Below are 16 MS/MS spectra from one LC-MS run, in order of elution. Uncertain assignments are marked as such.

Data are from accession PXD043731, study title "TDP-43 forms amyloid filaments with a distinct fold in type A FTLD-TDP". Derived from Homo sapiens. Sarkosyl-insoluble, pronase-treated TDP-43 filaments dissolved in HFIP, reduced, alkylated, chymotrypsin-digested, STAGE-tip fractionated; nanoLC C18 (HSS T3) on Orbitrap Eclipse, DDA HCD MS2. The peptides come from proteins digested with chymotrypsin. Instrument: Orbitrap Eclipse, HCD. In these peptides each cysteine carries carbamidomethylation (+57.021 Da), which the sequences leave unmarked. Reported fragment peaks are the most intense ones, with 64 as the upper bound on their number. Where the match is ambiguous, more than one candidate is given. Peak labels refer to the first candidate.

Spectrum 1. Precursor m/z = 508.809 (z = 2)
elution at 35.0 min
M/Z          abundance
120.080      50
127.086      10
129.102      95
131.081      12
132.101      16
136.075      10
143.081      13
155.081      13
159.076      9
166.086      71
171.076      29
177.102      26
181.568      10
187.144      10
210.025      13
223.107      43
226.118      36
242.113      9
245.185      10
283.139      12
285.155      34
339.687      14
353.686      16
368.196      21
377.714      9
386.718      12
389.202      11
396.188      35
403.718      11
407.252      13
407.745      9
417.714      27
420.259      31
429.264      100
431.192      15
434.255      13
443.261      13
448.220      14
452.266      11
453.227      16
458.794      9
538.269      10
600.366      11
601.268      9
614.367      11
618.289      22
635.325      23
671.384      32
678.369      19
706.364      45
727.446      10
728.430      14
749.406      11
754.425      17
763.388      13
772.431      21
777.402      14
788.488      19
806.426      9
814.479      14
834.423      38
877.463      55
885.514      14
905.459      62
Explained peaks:
131.081  a(2)
132.101  y(1)
159.076  b(2)
245.185  y(2)
377.714  b(7)-H2O++
386.718  b(7)++
434.255  b(8)-H2O++
443.261  b(8)++
671.384  b(6)
727.446  y(6)-H2O
728.430  y(6)-NH3
754.425  b(7)-H2O
772.431  b(7)
885.514  b(8)
Interpretation: ASLRKDTLL (65%); alternatively another sequence or form (35%)

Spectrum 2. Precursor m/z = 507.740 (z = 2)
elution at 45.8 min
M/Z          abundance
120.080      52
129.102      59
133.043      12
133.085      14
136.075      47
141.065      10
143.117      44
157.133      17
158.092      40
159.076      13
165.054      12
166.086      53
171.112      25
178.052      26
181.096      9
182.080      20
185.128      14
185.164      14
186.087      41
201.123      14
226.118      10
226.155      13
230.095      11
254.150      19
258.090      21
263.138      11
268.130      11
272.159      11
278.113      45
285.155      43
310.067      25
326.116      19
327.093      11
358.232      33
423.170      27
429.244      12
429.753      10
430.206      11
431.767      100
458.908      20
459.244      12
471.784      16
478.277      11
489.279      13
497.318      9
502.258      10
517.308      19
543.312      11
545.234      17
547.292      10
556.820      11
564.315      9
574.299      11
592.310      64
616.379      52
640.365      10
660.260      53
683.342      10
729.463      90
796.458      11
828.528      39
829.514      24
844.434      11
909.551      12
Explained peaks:
120.080  Imm-F
133.043  Imm-C(cam)
136.075  Imm-Y
166.086  y(1)
326.116  y(2)
423.170  y(3)
429.244  b(5)
564.315  a(6)
574.299  b(6)-H2O
592.310  b(6)
Interpretation: KTGAAYPCF (90%)
Chemical formula: C46H67N11O13S; Calculated monoisotopic mass: 1013.4641 Da; Cleavages seen: 4 of 8

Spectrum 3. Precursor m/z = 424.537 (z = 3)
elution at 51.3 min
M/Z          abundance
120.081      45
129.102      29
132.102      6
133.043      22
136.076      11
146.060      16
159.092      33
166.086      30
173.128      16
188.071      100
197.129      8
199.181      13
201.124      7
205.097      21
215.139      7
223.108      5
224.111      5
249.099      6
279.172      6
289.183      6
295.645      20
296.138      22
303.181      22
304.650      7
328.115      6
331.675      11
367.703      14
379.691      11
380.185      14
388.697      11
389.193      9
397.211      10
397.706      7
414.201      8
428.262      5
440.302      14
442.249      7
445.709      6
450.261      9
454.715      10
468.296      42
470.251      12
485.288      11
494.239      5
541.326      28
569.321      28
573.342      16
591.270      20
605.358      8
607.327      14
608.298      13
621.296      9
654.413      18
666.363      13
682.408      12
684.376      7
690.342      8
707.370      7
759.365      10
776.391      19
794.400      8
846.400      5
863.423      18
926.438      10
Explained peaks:
159.092  Imm-W
205.097  y(1)
249.099  b(2)-NH3
295.645  b(5)-H2O++
296.138  b(5)-NH3++
304.650  b(5)++
388.697  b(7)-H2O++
389.193  b(7)-NH3++
397.706  b(7)++
442.249  int. RADV
591.270  b(5)-NH3
608.298  b(5)
690.342  b(6)-NH3
707.370  b(6)
776.391  b(7)-H2O
794.400  b(7)
Interpretation: QHRADVSCLW (90%)
Chemical formula: C54H82N18O16S; Calculated monoisotopic mass: 1270.5877 Da; Cleavages seen: 4 of 9

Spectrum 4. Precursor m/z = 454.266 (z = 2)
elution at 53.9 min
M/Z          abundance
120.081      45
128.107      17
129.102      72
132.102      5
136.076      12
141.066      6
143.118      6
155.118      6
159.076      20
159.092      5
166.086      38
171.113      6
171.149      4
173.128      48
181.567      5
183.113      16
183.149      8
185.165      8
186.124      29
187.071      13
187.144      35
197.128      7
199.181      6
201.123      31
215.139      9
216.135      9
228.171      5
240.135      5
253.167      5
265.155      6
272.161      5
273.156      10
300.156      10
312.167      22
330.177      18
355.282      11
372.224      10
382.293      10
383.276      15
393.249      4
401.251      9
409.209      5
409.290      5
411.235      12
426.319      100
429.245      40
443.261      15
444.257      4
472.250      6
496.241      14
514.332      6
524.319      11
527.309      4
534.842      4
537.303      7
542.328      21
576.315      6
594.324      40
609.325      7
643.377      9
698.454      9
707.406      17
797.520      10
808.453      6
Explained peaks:
120.081  Imm-F
166.086  y(1)
173.128  a(2)
183.113  b(2)-H2O
201.123  b(2)
265.155  y(2)
272.161  int. TIG
273.156  int. SGK
330.177  int. GSGK
372.224  int. SGKV
393.249  y(3)
537.303  y(5)
576.315  y(6)-H2O
594.324  y(6)
643.377  b(7)
707.406  y(7)
808.453  y(8)
Interpretation: VTIGSGKVF (99%)
Chemical formula: C42H70N10O12; Calculated monoisotopic mass: 906.5175 Da; Cleavages seen: 7 of 8

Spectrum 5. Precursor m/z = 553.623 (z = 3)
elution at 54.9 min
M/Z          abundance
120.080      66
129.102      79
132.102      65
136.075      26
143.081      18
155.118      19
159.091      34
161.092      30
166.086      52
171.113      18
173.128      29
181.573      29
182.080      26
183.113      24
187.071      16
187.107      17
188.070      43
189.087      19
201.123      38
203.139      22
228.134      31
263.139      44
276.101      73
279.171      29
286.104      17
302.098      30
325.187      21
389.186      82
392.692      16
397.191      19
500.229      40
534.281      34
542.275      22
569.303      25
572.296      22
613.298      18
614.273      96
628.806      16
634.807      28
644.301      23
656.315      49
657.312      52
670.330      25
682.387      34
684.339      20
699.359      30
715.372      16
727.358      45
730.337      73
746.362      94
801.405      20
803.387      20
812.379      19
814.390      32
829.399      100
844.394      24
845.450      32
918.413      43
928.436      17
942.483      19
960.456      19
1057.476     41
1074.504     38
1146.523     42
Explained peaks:
132.102  y(1)
203.139  y(2)
500.229  b(4)
614.273  b(5)
634.807  b(12)-H2O++
684.339  b(13)-H2O++
699.359  a(6)
727.358  b(6)
814.390  b(7)
928.436  b(9)
1057.476  b(10)
Interpretation: RPMDNLSGGEKTVAAL (99%)
Chemical formula: C69H119N21O24S; Calculated monoisotopic mass: 1657.8458 Da; Cleavages seen: 8 of 15

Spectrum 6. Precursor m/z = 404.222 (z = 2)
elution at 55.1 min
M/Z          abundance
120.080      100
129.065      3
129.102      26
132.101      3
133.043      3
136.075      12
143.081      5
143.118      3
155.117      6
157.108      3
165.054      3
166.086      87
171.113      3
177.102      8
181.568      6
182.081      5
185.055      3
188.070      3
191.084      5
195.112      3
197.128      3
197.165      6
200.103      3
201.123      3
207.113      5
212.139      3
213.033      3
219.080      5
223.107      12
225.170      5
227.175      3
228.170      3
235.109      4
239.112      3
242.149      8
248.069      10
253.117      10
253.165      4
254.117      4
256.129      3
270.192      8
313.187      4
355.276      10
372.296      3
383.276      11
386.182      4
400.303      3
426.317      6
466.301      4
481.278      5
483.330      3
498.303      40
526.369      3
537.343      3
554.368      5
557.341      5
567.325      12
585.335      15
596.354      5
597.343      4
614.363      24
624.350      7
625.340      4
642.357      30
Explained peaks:
120.080  Imm-F
166.086  y(1)
223.107  y(2)
227.175  int. LL
253.165  b(2)-NH3
270.192  b(2)
383.276  b(3)
481.278  b(4)-NH3
498.303  b(4)
557.341  a(5)
567.325  b(5)-H2O
585.335  b(5)
614.363  a(6)
624.350  b(6)-H2O
642.357  b(6)
Interpretation: RLLDSGF (75%); alternatively another sequence or form (25%)

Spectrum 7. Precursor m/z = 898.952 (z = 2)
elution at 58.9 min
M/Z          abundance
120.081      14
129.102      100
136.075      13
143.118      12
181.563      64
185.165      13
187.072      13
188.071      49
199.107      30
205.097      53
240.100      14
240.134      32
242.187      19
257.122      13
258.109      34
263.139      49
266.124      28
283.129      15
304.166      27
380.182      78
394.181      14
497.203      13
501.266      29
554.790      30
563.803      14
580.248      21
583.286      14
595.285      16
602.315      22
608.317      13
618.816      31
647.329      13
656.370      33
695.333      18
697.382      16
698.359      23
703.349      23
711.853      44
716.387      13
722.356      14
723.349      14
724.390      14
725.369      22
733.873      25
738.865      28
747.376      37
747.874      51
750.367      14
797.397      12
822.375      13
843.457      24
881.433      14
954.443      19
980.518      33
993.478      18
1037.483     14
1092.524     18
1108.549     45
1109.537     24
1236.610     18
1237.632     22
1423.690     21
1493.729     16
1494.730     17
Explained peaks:
205.097  y(1)
240.100  int. GEA-H2O
240.134  b(3)-H2O
258.109  int. GEA
304.166  y(2)
394.181  int. QHQ
501.266  b(5)
554.790  b(10)++
602.315  b(6)
618.816  b(11)++
647.329  b(12)++
697.382  b(7)-H2O
711.853  b(13)++
738.865  b(14)-NH3++
747.376  b(14)++
747.874  b(14)++ M+1
843.457  b(8)
954.443  y(8)
980.518  b(9)
1493.729  b(14)
1494.730  b(14) M+1
Interpretation: GSLKDTIQHQQGEAVW (99%)
Chemical formula: C78H121N23O26; Calculated monoisotopic mass: 1795.8853 Da; Cleavages seen: 10 of 15

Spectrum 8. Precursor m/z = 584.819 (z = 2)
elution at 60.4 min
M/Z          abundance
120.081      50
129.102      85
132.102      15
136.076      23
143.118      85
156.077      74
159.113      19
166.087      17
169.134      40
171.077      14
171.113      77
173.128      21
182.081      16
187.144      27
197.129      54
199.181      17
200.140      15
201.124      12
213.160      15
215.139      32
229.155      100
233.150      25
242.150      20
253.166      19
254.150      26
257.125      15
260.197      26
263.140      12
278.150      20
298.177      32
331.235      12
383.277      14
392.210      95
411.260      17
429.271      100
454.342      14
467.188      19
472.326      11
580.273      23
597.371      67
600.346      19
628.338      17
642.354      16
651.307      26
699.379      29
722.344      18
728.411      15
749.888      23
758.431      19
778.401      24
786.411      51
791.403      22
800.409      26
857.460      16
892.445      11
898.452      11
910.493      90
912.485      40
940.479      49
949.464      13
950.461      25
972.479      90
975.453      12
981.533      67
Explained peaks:
132.102  y(1)
229.155  y(2)
253.166  b(2)-NH3
298.177  y(3)-H2O
642.354  b(6)
699.379  b(7)
912.485  a(10)
940.479  b(10)
Interpretation: RLDSGLGPGSPL (80%); alternatively another sequence or form (20%)

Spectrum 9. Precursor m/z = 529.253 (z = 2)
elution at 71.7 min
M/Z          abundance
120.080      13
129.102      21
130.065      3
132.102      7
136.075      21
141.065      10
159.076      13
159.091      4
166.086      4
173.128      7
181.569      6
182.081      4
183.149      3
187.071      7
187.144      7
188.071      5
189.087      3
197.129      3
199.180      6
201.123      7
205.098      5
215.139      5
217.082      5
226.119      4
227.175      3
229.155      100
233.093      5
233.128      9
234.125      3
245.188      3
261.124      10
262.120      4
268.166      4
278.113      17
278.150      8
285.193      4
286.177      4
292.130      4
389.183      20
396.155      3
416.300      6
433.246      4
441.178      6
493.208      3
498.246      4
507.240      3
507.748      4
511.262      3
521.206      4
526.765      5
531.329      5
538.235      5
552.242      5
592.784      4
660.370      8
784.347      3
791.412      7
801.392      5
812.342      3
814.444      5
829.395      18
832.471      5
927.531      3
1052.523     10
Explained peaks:
132.102  y(1)
136.075  Imm-Y
229.155  y(2)
278.113  b(2)
389.183  int. PYQ
441.178  b(3)
521.206  b(4)-NH3
538.235  b(4)
552.242  int. YPYQ
Interpretation: YNYPYQPL (60%); alternatively another sequence or form (40%)

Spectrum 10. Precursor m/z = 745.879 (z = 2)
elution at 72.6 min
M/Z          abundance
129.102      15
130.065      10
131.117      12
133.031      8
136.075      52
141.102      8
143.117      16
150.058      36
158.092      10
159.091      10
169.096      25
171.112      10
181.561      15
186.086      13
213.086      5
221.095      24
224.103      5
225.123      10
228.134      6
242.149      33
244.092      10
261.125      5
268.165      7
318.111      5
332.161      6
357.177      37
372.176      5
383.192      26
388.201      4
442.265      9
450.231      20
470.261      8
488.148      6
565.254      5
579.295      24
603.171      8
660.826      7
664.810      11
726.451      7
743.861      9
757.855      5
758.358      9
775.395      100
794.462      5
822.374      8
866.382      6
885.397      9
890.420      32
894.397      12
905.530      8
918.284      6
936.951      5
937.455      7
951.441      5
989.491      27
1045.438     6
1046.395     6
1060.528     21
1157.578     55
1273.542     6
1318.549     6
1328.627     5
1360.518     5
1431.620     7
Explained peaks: -
Interpretation: none found

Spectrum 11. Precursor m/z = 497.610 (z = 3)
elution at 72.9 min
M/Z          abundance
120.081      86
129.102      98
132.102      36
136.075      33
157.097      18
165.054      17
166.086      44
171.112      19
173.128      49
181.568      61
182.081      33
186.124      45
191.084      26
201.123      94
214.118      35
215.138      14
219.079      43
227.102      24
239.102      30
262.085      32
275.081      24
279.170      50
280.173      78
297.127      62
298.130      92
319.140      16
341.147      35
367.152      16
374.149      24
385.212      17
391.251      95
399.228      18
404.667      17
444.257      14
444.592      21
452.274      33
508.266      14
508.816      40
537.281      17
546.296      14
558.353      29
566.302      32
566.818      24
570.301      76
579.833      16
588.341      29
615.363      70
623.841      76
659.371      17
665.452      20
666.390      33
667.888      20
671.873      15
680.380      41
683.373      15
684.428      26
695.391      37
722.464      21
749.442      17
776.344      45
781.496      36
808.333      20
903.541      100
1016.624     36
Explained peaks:
136.075  Imm-Y
182.081  y(1)
239.102  y(2)
262.085  b(2)
452.274  y(8)++
508.816  y(9)++
558.353  y(10)++
695.391  y(12)++
903.541  y(8)
1016.624  y(9)
Interpretation: TCNVLPRIKGLGY (98%)
Chemical formula: C66H111N19O18S; Calculated monoisotopic mass: 1489.8075 Da; Cleavages seen: 7 of 12

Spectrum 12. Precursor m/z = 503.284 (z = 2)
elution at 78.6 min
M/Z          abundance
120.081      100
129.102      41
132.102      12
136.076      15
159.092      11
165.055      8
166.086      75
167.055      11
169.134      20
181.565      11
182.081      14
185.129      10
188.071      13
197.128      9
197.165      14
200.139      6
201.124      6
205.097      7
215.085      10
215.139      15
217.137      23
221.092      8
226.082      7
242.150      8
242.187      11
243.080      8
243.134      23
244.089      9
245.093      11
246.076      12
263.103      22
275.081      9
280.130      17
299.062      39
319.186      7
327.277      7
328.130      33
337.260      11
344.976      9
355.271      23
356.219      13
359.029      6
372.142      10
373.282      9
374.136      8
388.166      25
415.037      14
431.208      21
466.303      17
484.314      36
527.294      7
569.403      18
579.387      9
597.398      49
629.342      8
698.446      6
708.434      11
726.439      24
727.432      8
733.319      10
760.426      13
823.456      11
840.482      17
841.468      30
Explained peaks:
120.081  Imm-F
166.086  y(1)
215.139  int. IE-CO
242.187  b(2)
243.134  int. IE
263.103  y(2)-NH3
280.130  y(2)
327.277  a(3)
337.260  b(3)-H2O
355.271  b(3)
356.219  int. LIE
466.303  b(4)-H2O
484.314  b(4)
569.403  a(5)
579.387  b(5)-H2O
597.398  b(5)
698.446  a(6)
708.434  b(6)-H2O
726.439  b(6)
823.456  b(7)-NH3
840.482  b(7)
Interpretation: KLIEIENF (95%)
Chemical formula: C47H76N10O14; Calculated monoisotopic mass: 1004.5542 Da; Cleavages seen: 6 of 7

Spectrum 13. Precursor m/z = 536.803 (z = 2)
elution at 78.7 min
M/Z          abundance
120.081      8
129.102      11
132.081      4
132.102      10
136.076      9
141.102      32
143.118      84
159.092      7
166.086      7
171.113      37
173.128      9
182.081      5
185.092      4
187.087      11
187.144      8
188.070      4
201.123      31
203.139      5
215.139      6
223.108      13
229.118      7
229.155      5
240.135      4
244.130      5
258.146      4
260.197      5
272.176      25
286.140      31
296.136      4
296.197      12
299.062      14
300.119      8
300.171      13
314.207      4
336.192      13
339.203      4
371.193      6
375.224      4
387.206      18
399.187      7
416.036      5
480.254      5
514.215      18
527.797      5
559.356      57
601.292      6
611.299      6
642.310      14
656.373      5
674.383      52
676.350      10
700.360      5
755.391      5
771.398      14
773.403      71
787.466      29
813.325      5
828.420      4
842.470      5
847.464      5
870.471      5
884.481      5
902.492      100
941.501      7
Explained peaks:
132.102  y(1)
143.118  a(2)
171.113  b(2)
201.123  int. ID-CO
203.139  y(2)
229.118  int. ID
258.146  a(3)
286.140  b(3)
527.797  precursor-H2O++
559.356  y(5)
656.373  y(6)-H2O
674.383  y(6)
771.398  b(7)
787.466  y(7)
842.470  a(8)
870.471  b(8)
884.481  y(8)-H2O
902.492  y(8)
941.501  b(9)
Interpretation: GIDLDTRVAL (99%)
Chemical formula: C46H81N13O16; Calculated monoisotopic mass: 1071.5924 Da; Cleavages seen: 7 of 9

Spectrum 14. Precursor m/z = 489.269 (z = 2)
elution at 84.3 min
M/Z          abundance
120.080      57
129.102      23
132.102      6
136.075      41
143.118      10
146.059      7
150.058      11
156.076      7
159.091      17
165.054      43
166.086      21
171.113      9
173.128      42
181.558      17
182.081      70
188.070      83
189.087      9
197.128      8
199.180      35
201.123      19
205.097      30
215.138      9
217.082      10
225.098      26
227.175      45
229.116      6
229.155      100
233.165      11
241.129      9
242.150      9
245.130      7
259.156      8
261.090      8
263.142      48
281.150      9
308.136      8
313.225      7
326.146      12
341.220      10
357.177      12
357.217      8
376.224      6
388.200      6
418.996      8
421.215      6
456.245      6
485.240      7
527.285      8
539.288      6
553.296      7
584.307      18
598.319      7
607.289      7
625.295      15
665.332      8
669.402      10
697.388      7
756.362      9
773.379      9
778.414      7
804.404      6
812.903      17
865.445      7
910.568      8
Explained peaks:
136.075  Imm-Y
143.118  a(2)
171.113  b(2)
182.081  y(1)
281.150  y(2)
313.225  a(4)
341.220  b(4)
376.224  y(3)-H2O
456.245  b(5)
527.285  b(6)
584.307  b(7)
697.388  b(8)
Interpretation: VAGLDAGLVY (99%)
Chemical formula: C45H72N10O14; Calculated monoisotopic mass: 976.5229 Da; Cleavages seen: 7 of 9

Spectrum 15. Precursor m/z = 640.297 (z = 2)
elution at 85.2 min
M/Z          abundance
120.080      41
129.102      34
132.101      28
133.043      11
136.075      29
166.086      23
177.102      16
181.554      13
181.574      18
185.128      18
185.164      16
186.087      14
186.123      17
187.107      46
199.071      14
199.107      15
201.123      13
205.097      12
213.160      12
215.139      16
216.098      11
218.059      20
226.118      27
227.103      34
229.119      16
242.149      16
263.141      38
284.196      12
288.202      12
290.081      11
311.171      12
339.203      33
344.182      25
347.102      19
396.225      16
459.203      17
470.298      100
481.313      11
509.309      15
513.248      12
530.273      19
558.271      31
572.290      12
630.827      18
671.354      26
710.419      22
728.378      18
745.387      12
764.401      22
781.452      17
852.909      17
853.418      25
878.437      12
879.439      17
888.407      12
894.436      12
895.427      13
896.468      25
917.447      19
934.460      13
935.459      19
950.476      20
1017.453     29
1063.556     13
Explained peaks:
132.101  y(1)
133.043  Imm-C(cam)
185.164  a(2)
213.160  b(2)
263.141  y(2)
530.273  a(6)
558.271  b(6)
671.354  b(7)
728.378  b(8)
888.407  b(9)
1017.453  b(10)
Interpretation: LVGCGAIGCEML (98%)
Chemical formula: C52H90N14O17S3; Calculated monoisotopic mass: 1278.5771 Da; Cleavages seen: 7 of 11

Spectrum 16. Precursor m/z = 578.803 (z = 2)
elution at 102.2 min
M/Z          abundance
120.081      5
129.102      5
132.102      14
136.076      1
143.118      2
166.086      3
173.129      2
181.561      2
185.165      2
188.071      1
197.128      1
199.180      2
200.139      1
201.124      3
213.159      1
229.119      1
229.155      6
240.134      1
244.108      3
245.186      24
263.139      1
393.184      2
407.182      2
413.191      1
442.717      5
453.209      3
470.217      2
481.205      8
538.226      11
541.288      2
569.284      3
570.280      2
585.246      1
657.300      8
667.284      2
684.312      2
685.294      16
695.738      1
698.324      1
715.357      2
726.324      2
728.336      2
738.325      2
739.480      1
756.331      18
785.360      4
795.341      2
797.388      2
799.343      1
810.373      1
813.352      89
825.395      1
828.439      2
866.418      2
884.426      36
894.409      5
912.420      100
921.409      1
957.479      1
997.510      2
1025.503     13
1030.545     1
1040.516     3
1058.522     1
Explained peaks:
120.081  Imm-F
132.102  y(1)
185.165  int. VI-CO
201.124  a(2)
213.159  int. VI
229.119  b(2)
245.186  y(2)
407.182  b(8)++
413.191  int. HGFA
453.209  a(4)
481.205  b(4)
538.226  b(5)
657.300  a(6)
667.284  b(6)-H2O
685.294  b(6)
728.336  a(7)
738.325  b(7)-H2O
756.331  b(7)
785.360  a(8)
795.341  b(8)-H2O
813.352  b(8)
884.426  a(9)
894.409  b(9)-H2O
912.420  b(9)
997.510  a(10)
1025.503  b(10)
Interpretation: DLDHGFAGVIL (98%)
Chemical formula: C53H81N13O16; Calculated monoisotopic mass: 1155.5924 Da; Cleavages seen: 8 of 10